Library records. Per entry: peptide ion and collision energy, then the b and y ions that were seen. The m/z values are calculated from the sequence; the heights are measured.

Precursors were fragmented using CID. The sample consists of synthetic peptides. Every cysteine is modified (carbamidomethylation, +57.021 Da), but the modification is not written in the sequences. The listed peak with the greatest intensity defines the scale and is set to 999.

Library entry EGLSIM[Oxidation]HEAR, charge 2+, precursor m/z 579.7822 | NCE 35
175.119 | 69 "y1"
187.071 | 69 "b2"
246.156 | 689 "y2"
300.155 | 69 "b3"
330.150 | 103 "y5 2+"
375.199 | 310 "y3"
387.187 | 138 "b4"
430.208 | 896 "y7 2+"
486.750 | 448 "y8 2+"
500.271 | 69 "b5"
512.258 | 689 "y4"
515.261 | 999 "y9 2+"
647.307 | 34 "b6"
659.293 | 930 "y5"
772.377 | 379 "y6"
784.366 | 138 "b7"
859.409 | 620 "y7"
913.408 | 379 "b8"
984.445 | 138 "b9"

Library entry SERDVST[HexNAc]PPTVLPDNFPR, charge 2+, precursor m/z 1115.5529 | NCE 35
373.183 | 20 "b3"
419.240 | 60 "y3"
488.210 | 140 "b4"
533.283 | 959 "y4"
587.278 | 70 "b5"
626.838 | 20 "y11 2+"
648.310 | 20 "y5"
674.310 | 20 "b6"
686.833 | 10 "b11 2+"
745.363 | 190 "y6"
778.901 | 20 "y12 2+"
849.415 | 10 "b14 2+"
858.447 | 60 "y7"
871.952 | 10 "y14 2+"
906.437 | 180 "b15 2+"
929.465 | 50 "y15 2+"
957.515 | 20 "y8"
978.437 | 140 "b7"
1007.516 | 559 "y16 2+"
1028.497 | 50 "b17 2+"
1058.563 | 150 "y9"
1072.037 | 130 "y17 2+"
1075.490 | 70 "b8"
1155.616 | 10 "y10"
1252.668 | 400 "y11"
1372.659 | 40 "b11"
1485.743 | 110 "b12"
1556.796 | 30 "y12"
1643.828 | 40 "y13"
1697.823 | 999 "b14"
1742.896 | 190 "y14"
1811.866 | 30 "b15"
1857.923 | 40 "y15"
1958.934 | 10 "b16"

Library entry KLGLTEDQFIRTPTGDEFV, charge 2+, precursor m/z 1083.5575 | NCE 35
412.292 | 30 "b4"
513.340 | 20 "b5"
566.246 | 10 "y5"
642.382 | 70 "b6"
651.364 | 20 "b11 2+"
667.293 | 20 "y6"
701.888 | 10 "b12 2+"
757.409 | 480 "b7"
764.346 | 220 "y7"
800.938 | 50 "b14 2+"
827.391 | 10 "y14 2+"
829.449 | 50 "b15 2+"
865.394 | 180 "y8"
877.915 | 140 "y15 2+"
885.468 | 70 "b8"
886.963 | 999 "b16 2+"
934.457 | 20 "y16 2+"
951.484 | 350 "b17 2+"
962.968 | 30 "y17 2+"
1019.510 | 290 "y18 2+"
1021.495 | 519 "y9"
1025.018 | 500 "b18 2+"
1032.536 | 90 "b9"
1134.579 | 170 "y10"
1145.620 | 240 "b10"
1281.647 | 150 "y11"
1301.721 | 180 "b11"
1402.769 | 170 "b12"
1409.706 | 350 "y12"
1524.733 | 140 "y13"
1653.776 | 80 "y14"
1754.823 | 110 "y15"
1867.907 | 20 "y16"
1924.929 | 70 "y17"

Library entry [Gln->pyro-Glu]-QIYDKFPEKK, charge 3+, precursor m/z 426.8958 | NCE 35
138.108 | 30 "y2 2+"
147.113 | 30 "y1"
225.123 | 50 "b2"
251.155 | 120 "y4 2+"
275.208 | 120 "y2"
316.158 | 20 "b5 2+"
324.689 | 40 "y5 2+"
388.737 | 410 "y6 2+"
389.692 | 50 "b6 2+"
404.250 | 40 "y3"
438.219 | 20 "b7 2+"
446.250 | 370 "y7 2+"
501.303 | 410 "y4"
502.740 | 120 "b8 2+"
503.214 | 70 "b4"
527.782 | 999 "y8 2+"
631.309 | 100 "b5"
648.372 | 60 "y5"
778.377 | 80 "b6"
1004.472 | 50 "b8"

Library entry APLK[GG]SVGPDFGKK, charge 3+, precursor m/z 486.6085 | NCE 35
169.097 | 100 "b2"
240.152 | 100 "y4 2+"
282.181 | 75 "b3"
297.666 | 50 "y5 2+"
306.179 | 50 "b5 2+"
332.229 | 200 "y3"
346.192 | 375 "y6 2+"
355.713 | 75 "b6 2+"
374.703 | 999 "y7 2+"
384.224 | 75 "b7 2+"
424.237 | 100 "y8 2+"
432.751 | 25 "b8 2+"
467.753 | 700 "y9 2+"
479.298 | 250 "y4"
524.319 | 150 "b4"
563.798 | 25 "b10 2+"
588.822 | 325 "y10 2+"
594.325 | 200 "y5"
611.351 | 75 "b5"
645.364 | 775 "y11 2+"
656.356 | 100 "b12 2+"
691.377 | 350 "y6"
693.891 | 450 "y12 2+"
710.420 | 325 "b6"
748.399 | 425 "y7"
767.441 | 225 "b7"
934.499 | 25 "y9"
979.521 | 50 "b9"

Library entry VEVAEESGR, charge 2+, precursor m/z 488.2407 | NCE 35
229.118 | 669 "b2"
232.140 | 40 "y2"
319.172 | 100 "y3"
328.187 | 240 "b3"
374.185 | 140 "y7 2+"
399.224 | 120 "b4"
438.707 | 40 "y8 2+"
448.215 | 180 "y4"
528.266 | 80 "b5"
577.258 | 310 "y5"
648.295 | 579 "y6"
657.309 | 50 "b6"
744.341 | 20 "b7"
747.363 | 999 "y7"
876.406 | 30 "y8"

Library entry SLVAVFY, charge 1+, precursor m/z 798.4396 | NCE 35
300.192 | 70 "b3"
329.150 | 30 "y2"
371.229 | 190 "b4"
428.218 | 20 "y3"
470.297 | 679 "b5"
499.255 | 50 "y4"
598.324 | 40 "y5"
617.366 | 999 "b6"

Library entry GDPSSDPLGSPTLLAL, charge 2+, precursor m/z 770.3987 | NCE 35
316.223 | 61 "y3"
444.173 | 242 "b5"
559.199 | 999 "b6"
627.408 | 545 "y6"
656.252 | 30 "b7"
714.440 | 363 "y7"
769.336 | 30 "b8"
826.358 | 242 "b9"
913.390 | 424 "b10"
981.598 | 545 "y10"
1096.625 | 182 "y11"
1111.490 | 30 "b12"
1224.574 | 272 "b13"
1337.658 | 545 "b14"
1408.695 | 61 "b15"

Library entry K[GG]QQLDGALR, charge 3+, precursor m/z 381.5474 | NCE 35
175.119 | 100 "y1"
186.106 | 40 "b2 2+"
208.634 | 50 "y4 2+"
250.135 | 60 "b3 2+"
266.148 | 130 "y5 2+"
288.203 | 659 "y2"
306.677 | 440 "b4 2+"
322.690 | 60 "y6 2+"
359.240 | 120 "y3"
364.190 | 999 "b5 2+"
371.204 | 110 "b2"
392.701 | 80 "b6 2+"
416.262 | 619 "y4"
428.220 | 170 "b7 2+"
450.749 | 100 "y8 2+"
484.762 | 40 "b8 2+"
499.262 | 210 "b3"
531.289 | 519 "y5"
612.346 | 100 "b4"
644.373 | 20 "y6"
727.373 | 20 "b5"

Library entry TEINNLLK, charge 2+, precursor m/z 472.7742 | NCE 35
147.113 | 30 "y1"
231.098 | 450 "b2"
260.197 | 50 "y2"
344.182 | 50 "b3"
357.729 | 20 "y6 2+"
373.281 | 30 "y3"
422.250 | 10 "y7 2+"
458.225 | 40 "b4"
487.324 | 40 "y4"
572.267 | 10 "b5"
601.367 | 230 "y5"
685.352 | 20 "b6"
714.451 | 999 "y6"
798.436 | 30 "b7"
843.493 | 30 "y7"

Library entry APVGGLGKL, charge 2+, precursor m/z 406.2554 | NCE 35
132.102 | 180 "y1"
169.097 | 170 "b2"
260.197 | 40 "y2"
268.166 | 120 "b3"
272.676 | 10 "y6 2+"
317.218 | 120 "y3"
322.211 | 160 "y7 2+"
325.187 | 70 "b4"
340.708 | 569 "b8 2+"
370.737 | 999 "y8 2+"
382.208 | 210 "b5"
430.302 | 90 "y4"
487.324 | 160 "y5"
495.293 | 110 "b6"
544.345 | 579 "y6"
552.314 | 110 "b7"
643.414 | 420 "y7"
680.409 | 350 "b8"
740.466 | 20 "y8"

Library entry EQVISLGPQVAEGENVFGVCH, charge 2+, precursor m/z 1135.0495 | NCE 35
357.177 | 30 "b3"
415.176 | 20 "y3"
470.261 | 50 "b4"
472.197 | 170 "y4"
557.293 | 40 "b5"
619.266 | 290 "y5"
670.377 | 90 "b6"
718.334 | 70 "y6"
727.398 | 60 "b7"
771.854 | 60 "y14 2+"
800.365 | 70 "y15 2+"
832.377 | 190 "y7"
856.907 | 70 "y16 2+"
900.423 | 250 "y17 2+"
952.510 | 40 "b9"
956.965 | 240 "y18 2+"
961.420 | 50 "y8"
1006.499 | 100 "y19 2+"
1018.441 | 450 "y9"
1051.578 | 130 "b10"
1122.615 | 30 "b11"
1147.484 | 170 "y10"
1218.521 | 709 "y11"
1251.658 | 80 "b12"
1308.679 | 10 "b13"
1317.589 | 140 "y12"
1437.722 | 50 "b14"
1445.648 | 10 "y13"
1542.701 | 519 "y14"
1551.765 | 20 "b15"
1599.722 | 999 "y15"
1650.833 | 80 "b16"
1712.806 | 140 "y16"
1797.902 | 50 "b17"
1799.838 | 340 "y17"
1854.923 | 10 "b18"
1912.922 | 30 "y18"
1953.992 | 40 "b19"